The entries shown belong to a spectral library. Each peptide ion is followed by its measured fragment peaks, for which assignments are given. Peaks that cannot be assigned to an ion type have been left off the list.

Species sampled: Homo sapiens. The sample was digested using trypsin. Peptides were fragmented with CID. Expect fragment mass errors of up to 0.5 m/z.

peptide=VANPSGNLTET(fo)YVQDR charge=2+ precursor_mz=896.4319
418.24 [60] [y3]  517.32 [40] [y4]
623.30 [37] [b7-NH3]  680.36 [51] [y5]
736.44 [62] [b8-NH3]  745.60 [137] [y13-H2O(2+)]
753.46 [62] [b8]  754.53 [999] [y13(2+)]
791.46 [56] [y6-H2O]  802.68 [115] [y14-H2O(2+)]
809.38 [64] [y6]  811.54 [398] [y14(2+)]
837.54 [27] [b9-NH3]  847.05 [39] [y15(2+)]
887.62 [29] [prec-H2O(2+)]  938.46 [117] [y7]
939.48 [32] [y7 13C]  965.62 [24] [b10-H2O]
983.50 [37] [b10]  1039.54 [292] [y8]
1040.54 [92] [y8 13C]  1152.60 [104] [y9]
1153.61 [41] [y9 13C]  1266.69 [56] [y10]
1267.70 [27] [y10 13C]  1323.72 [85] [y11]
1324.78 [45] [y11 13C]  1410.73 [31] [y12]
1507.80 [132] [y13]  1508.84 [74] [y13 13C]
How sure: highly likely

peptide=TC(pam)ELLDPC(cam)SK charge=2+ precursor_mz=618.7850
248.21 [108] [a2]  276.10 [222] [b2]
405.18 [229] [b3]  490.38 [85] [a4]
491.32 [999] [y4]  492.29 [247] [y4 13C]
500.37 [97] [b4-H2O]  518.31 [325] [b4]
519.39 [107] [b4 13C]  568.54 [111] [y9(2+)]
606.31 [851] [y5]  607.38 [238] [y5 13C]
609.69 [354] [prec-H2O(2+)]  631.37 [157] [b5]
719.44 [576] [y6]  720.45 [168] [y6 13C]
728.35 [108] [b6-H2O]  746.38 [534] [b6]
747.43 [155] [b6 13C]  832.50 [380] [y7]
833.50 [204] [y7 13C]  961.56 [661] [y8]
962.55 [337] [y8 13C]
How sure: highly likely